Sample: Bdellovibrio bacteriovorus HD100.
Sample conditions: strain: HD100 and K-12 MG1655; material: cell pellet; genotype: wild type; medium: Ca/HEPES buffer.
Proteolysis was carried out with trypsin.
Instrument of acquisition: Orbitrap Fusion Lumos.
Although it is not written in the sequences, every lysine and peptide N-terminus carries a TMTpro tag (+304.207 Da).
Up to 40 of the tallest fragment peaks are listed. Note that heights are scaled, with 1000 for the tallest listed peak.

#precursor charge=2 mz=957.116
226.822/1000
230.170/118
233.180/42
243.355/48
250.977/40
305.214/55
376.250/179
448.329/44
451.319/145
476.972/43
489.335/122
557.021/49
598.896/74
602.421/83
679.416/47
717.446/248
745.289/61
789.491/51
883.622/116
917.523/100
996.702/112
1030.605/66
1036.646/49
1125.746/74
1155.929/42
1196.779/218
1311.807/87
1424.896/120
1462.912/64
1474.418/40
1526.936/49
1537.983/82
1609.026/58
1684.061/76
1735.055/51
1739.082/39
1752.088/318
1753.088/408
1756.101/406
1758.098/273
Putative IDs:
1. ALLDAELKK, 99%
Modifications: only the fixed ones; Monoisotopic mass: 1912.2179 Da; Intensity explained: 37%; Bond coverage: 8 of 8; Measured neutral mass: 1912.217 Da; Residues whose order the peaks leave open: none
Matched peaks: y1 451.319, y2 883.622, y3 996.702, y4 1125.746, y5 1196.779, y5^2 598.896, y6 1311.807, y7 1424.896, y8 1537.983, b1 376.250, b2 489.335, b3 602.421, b4 717.446, b6 917.523, b7 1030.605, b8 1462.912, tag ion 305.214